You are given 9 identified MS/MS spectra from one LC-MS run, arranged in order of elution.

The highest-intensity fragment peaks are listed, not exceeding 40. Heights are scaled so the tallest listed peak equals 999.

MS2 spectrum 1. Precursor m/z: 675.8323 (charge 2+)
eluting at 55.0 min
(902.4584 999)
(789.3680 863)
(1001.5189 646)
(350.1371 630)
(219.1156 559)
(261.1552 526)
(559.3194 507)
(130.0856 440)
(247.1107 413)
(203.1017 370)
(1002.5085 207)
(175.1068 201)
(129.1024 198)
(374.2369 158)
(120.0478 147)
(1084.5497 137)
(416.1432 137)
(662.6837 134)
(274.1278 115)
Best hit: TTM[+15.9949]VLDDGQLNK
Posterior probability: 99%
Lower-ranked matches: none
Molecular formula: C55H95N15O22S; Precursor error: +0.3 ppm; Bonds covered: 7 of 11; Residues whose order the peaks leave open: G8-Q9, N11-K12
Peak annotations:
- 902.4584: y8
- 789.3680: y7
- 1001.5189: y9
- 350.1371: b3
- 219.1156: M[+15.9949]V-CO internal
- 261.1552: y2
- 559.3194: y5
- 130.0856: y1-NH3
- 247.1107: M[+15.9949]V internal
- 203.1017: b2
- 175.1068: a2
- 129.1024: y1-H2O
- 374.2369: y3

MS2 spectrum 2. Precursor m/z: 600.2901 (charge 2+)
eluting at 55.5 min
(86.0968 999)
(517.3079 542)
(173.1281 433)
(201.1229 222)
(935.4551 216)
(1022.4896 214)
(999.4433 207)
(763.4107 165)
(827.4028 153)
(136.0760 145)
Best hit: LSGDYM[+15.9949]ASLAR
Posterior probability: 90%
Lower-ranked matches: none
Molecular formula: C50H82N14O18S; Precursor error: +0.4 ppm; Bonds covered: 3 of 10; Residues whose order the peaks leave open: L1-S2, G3-D4, Y5-M6, A7-R11
Peak annotations:
- 86.0968: imm L/I
- 517.3079: y5
- 173.1281: a2
- 201.1229: b2
- 935.4551: y9-CH4SO
- 1022.4896: y10-CH4SO
- 999.4433: y9
- 763.4107: y7-CH4SO
- 827.4028: y7
- 136.0760: imm Y

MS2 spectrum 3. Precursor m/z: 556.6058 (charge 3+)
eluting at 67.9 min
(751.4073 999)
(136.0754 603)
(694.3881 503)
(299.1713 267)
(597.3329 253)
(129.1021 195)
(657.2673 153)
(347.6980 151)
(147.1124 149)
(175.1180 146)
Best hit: LDANENPYGPPPEVR
Posterior probability: 90%
Lower-ranked matches: none
Molecular formula: C73H110N20O25; Precursor error: +0.3 ppm; Bonds covered: 4 of 14; Residues whose order the peaks leave open: L1-Y8, P11-V14
Peak annotations:
- 751.4073: y7
- 136.0754: imm Y
- 694.3881: y6
- 299.1713: y5 2+
- 597.3329: y5
- 347.6980: y6 2+
- 175.1180: y1

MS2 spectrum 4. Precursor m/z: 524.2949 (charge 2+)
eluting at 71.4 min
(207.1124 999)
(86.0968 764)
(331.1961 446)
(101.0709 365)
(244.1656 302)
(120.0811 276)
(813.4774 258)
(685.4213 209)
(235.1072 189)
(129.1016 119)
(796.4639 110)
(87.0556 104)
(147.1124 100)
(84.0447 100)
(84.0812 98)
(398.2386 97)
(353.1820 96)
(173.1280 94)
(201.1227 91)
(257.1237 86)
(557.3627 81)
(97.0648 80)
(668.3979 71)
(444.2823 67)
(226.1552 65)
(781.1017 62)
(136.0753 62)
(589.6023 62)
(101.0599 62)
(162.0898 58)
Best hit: SFQQIISPK
Posterior probability: 99%
Lower-ranked matches: none
Molecular formula: C48H78N12O14; Precursor error: -0.8 ppm; Bonds covered: 7 of 8; Residues whose order the peaks leave open: S1-F2
Peak annotations:
- 207.1124: a2
- 86.0968: imm L/I
- 331.1961: y3
- 101.0709: imm Q
- 244.1656: y2
- 120.0811: imm F
- 813.4774: y7
- 685.4213: y6
- 235.1072: b2
- 129.1016: y1-H2O
- 147.1124: y1
- 84.0447: imm Q-NH3
- 84.0812: imm K-NH3
- 398.2386: y7-H2O 2+
- 173.1280: IS-CO internal
- 201.1227: IS internal
- 257.1237: QQ internal
- 557.3627: y5
- 668.3979: y6-NH3
- 444.2823: y4
- 226.1552: y2-H2O

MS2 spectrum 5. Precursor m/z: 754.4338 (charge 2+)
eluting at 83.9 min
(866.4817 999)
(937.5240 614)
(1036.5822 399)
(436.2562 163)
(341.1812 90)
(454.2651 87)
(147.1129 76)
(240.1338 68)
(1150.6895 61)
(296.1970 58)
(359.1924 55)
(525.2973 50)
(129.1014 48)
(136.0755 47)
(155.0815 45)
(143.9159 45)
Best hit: GTVTLVAPAAGQLPGR
Posterior probability: 90%
Lower-ranked matches: none
Molecular formula: C66H114N20O20; Precursor error: +0.8 ppm; Bonds covered: 4 of 15; Residues whose order the peaks leave open: G1-T4, P8-R16
Peak annotations:
- 866.4817: y9
- 937.5240: y10
- 1036.5822: y11
- 341.1812: b4-H2O
- 454.2651: b5-H2O
- 240.1338: b3-H2O
- 359.1924: b4
- 155.0815: PG internal

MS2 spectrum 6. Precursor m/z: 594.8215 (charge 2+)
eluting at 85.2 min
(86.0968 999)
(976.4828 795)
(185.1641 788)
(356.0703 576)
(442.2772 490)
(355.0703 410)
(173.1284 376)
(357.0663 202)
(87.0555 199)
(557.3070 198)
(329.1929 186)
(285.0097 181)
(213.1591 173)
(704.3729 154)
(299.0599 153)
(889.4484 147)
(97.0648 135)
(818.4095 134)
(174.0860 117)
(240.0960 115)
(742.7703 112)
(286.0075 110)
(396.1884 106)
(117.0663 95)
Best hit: LVSANFDLPGR
Posterior probability: 99%
Lower-ranked matches: none
Molecular formula: C53H85N15O16; Precursor error: -1.2 ppm; Bonds covered: 7 of 10; Residues whose order the peaks leave open: L1-V2, P9-R11
Peak annotations:
- 86.0968: imm L/I
- 976.4828: y9
- 185.1641: a2
- 442.2772: y4
- 87.0555: imm N
- 557.3070: y5
- 329.1929: y3
- 213.1591: b2
- 704.3729: y6
- 889.4484: y8
- 818.4095: y7

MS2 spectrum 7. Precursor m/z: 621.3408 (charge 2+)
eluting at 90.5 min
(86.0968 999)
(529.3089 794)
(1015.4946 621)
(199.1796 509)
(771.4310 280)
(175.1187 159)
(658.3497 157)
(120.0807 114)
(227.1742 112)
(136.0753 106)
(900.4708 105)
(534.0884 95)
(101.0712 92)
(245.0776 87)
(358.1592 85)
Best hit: LLDELEPGSLR
Posterior probability: 99%
Lower-ranked matches: none
Molecular formula: C54H92N14O19; Precursor error: +0.6 ppm; Bonds covered: 6 of 10; Residues whose order the peaks leave open: P7-L10
Peak annotations:
- 86.0968: imm L/I
- 529.3089: y5
- 1015.4946: y9
- 199.1796: a2
- 771.4310: y7
- 175.1187: y1
- 658.3497: y6
- 227.1742: b2
- 900.4708: y8
- 245.0776: DE internal
- 358.1592: LDE internal

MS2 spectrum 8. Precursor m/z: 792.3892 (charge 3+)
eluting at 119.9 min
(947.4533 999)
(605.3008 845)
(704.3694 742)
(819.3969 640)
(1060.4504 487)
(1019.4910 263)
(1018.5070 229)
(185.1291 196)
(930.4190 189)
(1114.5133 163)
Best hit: ALEAGDM[+15.9949]LDGALALAQDVSTNQR
Posterior probability: 90%
Lower-ranked matches: none
Molecular formula: C97H163N29O38S; Precursor error: +1.0 ppm; Bonds covered: 6 of 22; Residues whose order the peaks leave open: A1-L2, E3-A11, L12-A15, S19-R23
Peak annotations:
- 947.4533: y8
- 605.3008: y5
- 704.3694: y6
- 819.3969: y7
- 1060.4504: b11
- 185.1291: b2
- 930.4190: y8-NH3

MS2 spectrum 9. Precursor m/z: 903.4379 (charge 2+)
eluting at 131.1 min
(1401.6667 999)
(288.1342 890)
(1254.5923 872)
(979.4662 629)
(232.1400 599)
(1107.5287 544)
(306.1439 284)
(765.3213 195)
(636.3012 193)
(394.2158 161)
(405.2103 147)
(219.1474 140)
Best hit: GTFVFFQTLESTTDGR
Posterior probability: 90%
Lower-ranked matches: none
Molecular formula: C81H120N20O27; Precursor error: -1.1 ppm; Bonds covered: 7 of 15; Residues whose order the peaks leave open: G1-F3, T8-E10, S11-D14, G15-R16
Peak annotations:
- 1401.6667: y12
- 288.1342: b3-H2O
- 1254.5923: y11
- 979.4662: y9
- 232.1400: y2
- 1107.5287: y10
- 306.1439: b3
- 636.3012: y6
- 405.2103: b4

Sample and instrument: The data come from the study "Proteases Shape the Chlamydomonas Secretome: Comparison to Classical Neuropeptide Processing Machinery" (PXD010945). The sample originates from Chlamydomonas reinhardtii. Conditions of this sample: material: soluble secretome of mating gametes; extract: SDS-PAGE gel slice, tryptic digest. The digest was prepared with trypsin. Instrument | Orbitrap Fusion.